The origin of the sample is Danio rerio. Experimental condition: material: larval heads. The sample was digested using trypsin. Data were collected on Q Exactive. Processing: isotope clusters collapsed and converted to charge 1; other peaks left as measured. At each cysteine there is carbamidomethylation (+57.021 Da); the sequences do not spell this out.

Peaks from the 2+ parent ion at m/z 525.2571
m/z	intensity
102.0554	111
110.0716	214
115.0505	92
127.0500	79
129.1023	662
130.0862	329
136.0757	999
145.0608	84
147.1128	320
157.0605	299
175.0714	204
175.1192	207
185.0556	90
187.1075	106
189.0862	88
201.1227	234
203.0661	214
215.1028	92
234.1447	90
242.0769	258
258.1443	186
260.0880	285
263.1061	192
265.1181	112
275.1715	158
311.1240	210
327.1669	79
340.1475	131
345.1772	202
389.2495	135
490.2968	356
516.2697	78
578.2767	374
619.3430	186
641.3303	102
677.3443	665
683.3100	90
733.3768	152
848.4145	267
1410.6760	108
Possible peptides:
1. GSDIVTSDQK - very high, 99%
Modified residues: none; Calculated mass: 1048.5037 Da; Intensity explained: 38%; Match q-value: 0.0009; From protein: Titin isoform X1 (ttn.2, A0AC58GHF7); Location: 10159-10168; Organism: Danio rerio
Ions assigned: b2-H2O+ at 127.0500 | y1-H2O+ at 129.1023 | y1-NH3+ at 130.0862 | b2+ at 145.0608 | y1+ at 147.1128 | b3-H2O+ at 242.0769 | y2-NH3+ at 258.1443 | b3+ at 260.0880 | y2+ at 275.1715 | y5+ at 578.2767 | y6+ at 677.3443